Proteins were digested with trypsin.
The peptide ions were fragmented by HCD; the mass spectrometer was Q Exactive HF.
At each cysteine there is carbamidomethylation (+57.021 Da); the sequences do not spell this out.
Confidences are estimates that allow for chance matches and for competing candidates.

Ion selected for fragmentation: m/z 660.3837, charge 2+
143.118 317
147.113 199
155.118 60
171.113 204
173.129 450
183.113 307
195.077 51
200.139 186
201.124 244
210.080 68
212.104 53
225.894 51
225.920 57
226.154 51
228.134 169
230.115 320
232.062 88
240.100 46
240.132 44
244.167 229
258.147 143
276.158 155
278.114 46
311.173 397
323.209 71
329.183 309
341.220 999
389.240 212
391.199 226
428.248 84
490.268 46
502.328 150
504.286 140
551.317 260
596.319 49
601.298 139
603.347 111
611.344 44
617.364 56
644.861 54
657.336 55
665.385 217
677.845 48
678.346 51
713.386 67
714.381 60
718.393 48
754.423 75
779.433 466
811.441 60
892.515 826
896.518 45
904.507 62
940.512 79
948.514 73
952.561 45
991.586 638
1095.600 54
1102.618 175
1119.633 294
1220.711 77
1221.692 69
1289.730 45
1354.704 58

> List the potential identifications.
1. VTQVLNYLIEK - 99%

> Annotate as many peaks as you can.
147.113 y1 +K, 276.158 y2 +E, 389.240 y3 +I, 502.328 y4 +L, 665.385 y5 +Y, 779.433 y6 +N, 892.515 y7 +L, 991.586 y8 +V, 1119.633 y9 +Q, 1220.711 y10 +T, 201.124 b2 +VT, 329.183 b3 +Q, 428.248 b4 +V, 258.147 y2-H2O, 1102.618 y9-NH3, 551.317 y9-H2O^2, 183.113 b2-H2O, 311.173 b3-H2O, 173.129 a2, 200.139 internal-QV-CO, 212.104 internal-TQ-H2O, 228.134 internal-QV, 230.115 internal-TQ, 278.114 internal-NY, 341.220 internal-QVL, 391.199 internal-LNY, 490.268 internal-VLNY, 504.286 internal-LNYL

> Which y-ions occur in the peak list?
y1, y2, y3, y4, y5, y6, y7, y8, y9 and y10.

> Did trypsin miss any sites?
It has none.

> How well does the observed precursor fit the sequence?
From the calculated m/z, 660.3821, an error of +2.4 ppm follows.

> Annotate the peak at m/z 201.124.
Assignment for m/z 201.124: b2, i.e. the first 2 residues (VT), charge 1+.